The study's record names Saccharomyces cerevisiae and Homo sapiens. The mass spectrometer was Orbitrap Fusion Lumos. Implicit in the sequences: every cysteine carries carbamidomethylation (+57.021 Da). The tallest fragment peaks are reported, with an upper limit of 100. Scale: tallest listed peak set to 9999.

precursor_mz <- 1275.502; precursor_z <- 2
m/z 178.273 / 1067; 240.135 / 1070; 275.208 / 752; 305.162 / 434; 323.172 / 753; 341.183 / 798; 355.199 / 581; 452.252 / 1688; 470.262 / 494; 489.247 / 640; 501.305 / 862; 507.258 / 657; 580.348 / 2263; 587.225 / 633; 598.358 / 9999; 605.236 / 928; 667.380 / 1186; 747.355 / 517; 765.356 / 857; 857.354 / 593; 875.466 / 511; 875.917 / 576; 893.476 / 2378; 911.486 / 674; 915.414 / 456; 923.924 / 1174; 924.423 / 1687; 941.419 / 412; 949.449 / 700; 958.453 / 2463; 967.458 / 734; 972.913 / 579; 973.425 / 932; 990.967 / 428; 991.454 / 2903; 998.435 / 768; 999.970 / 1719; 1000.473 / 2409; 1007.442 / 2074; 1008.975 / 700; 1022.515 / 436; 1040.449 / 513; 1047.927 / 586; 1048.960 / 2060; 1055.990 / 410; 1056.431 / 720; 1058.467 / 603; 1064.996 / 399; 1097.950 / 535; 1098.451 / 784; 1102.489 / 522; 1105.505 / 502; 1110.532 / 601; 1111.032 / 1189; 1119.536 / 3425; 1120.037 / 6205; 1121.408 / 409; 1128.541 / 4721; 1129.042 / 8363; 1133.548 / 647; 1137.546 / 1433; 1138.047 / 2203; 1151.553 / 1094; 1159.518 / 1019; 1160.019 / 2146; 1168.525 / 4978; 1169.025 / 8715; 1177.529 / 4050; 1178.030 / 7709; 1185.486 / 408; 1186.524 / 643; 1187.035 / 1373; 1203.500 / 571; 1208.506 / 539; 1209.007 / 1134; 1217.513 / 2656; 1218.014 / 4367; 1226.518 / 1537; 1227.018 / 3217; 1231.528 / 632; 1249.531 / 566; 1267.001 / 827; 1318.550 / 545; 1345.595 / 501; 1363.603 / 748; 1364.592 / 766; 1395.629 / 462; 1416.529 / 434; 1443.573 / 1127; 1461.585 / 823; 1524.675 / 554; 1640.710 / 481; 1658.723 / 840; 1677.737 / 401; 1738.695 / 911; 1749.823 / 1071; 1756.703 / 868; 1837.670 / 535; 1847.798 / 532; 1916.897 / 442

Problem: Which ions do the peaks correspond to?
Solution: 275.21 y2, 501.31 y4, 598.36 y5, 765.36 y6, 991.45 y8, 1249.53 y10, 1847.80 y15, 1056.43 y17^2+, 580.35 y5-18, 667.38 y6-98, 893.48 y8-98, 1022.52 y9-98, 1102.49 y9-18, 1151.55 y10-98, 1231.53 y10-18, 1395.63 y12-98, 1524.68 y13-98, 1749.82 y15-98, 1007.44 y17-98^2+, 1047.93 y17-17^2+, 1097.95 y18-98^2+, 240.14 b2-18, 341.18 b3-98, 605.24 b5-98, 1203.50 b10-98, 1461.59 b12-98, 1226.52 parent-98^2+, 1267.00 parent-17^2+, 355.20 internal PKE, 452.25 internal PPEK, 1098.45 y18-98^2+ isotope, 1227.02 parent-98^2+ isotope

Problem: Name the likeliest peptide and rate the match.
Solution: EKT[Phospho]PS[Phospho]PKEEDEEPES[Phospho]PPEKK 0.99

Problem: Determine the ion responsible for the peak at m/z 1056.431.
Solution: The ion at m/z 1056.431 is y17^2+, corresponding to the last 17 residues (PSPKEEDEEPESPPEKK), charge 2+.

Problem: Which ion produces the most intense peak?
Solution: The ion observed at m/z 598.358 is y5. It represents the last 5 residues (PPEKK), charge 1+.

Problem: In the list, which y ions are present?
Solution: y2, y4, y5, y6, y8, y10, y15 and y17.